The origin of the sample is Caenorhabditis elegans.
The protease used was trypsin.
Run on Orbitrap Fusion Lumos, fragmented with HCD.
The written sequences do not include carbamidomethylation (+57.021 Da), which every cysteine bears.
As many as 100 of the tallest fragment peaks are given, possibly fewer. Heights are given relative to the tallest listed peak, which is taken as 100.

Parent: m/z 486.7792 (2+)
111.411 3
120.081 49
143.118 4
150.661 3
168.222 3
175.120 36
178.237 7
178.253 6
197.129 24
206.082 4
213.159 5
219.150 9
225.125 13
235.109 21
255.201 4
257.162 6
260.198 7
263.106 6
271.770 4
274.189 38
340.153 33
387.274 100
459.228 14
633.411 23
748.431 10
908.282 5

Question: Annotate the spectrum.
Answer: 387.274 y3 | 120.081 imm F | 274.189 y2 | 175.120 y1 | 340.153 b3 | 197.129 a2 | 633.411 y5 | 235.109 int. DF-CO | 225.125 b2 | 263.106 int. DF | 257.162 y2-NH3

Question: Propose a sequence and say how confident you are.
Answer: [Gln->pyro-Glu]-QLDFVIVR [99%]